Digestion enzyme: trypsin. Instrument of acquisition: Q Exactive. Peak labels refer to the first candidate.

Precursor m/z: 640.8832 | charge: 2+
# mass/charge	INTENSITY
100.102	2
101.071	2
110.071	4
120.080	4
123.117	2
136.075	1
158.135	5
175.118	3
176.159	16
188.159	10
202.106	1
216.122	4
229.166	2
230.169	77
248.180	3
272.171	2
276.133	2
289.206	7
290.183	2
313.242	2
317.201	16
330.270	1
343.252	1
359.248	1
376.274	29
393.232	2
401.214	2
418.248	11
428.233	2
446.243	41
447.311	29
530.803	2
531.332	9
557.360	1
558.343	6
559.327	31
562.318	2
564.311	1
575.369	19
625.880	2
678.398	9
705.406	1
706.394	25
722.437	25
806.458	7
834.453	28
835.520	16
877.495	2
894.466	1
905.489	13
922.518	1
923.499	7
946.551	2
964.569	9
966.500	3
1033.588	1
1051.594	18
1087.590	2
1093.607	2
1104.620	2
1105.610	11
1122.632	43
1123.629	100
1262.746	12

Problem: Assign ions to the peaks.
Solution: 376.274 (y1 +K(tmt)) | 447.311 (y2 +A) | 575.369 (y3 +Q) | 722.437 (y4 +F) | 835.520 (y5 +L) | 964.569 (y6 +E) | 317.201 (b1 +(tmt)-S) | 446.243 (b2 +E) | 559.327 (b3 +L) | 706.394 (b4 +F) | 834.453 (b5 +Q) | 905.489 (b6 +A) | 359.248 (y1-NH3) | 557.360 (y3-H2O) | 558.343 (y3-NH3) | 705.406 (y4-NH3) | 946.551 (y6-H2O) | 428.233 (b2-H2O) | 289.206 (a1) | 418.248 (a2) | 531.332 (a3) | 678.398 (a4) | 806.458 (a5) | 877.495 (a6) | 276.133 (internal FQ) | 101.071 (immonium Q) | 120.080 (immonium F) | 230.169 (whole tag)

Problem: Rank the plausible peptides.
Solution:
1) (tmt)-SELFQAK(tmt)	firm

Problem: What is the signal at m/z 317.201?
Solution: The ion observed at m/z 317.201 is b1. It represents the first residue (S), charge 1+.

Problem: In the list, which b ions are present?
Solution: b1, b2, b3, b4, b5 and b6.

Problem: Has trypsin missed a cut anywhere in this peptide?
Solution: None.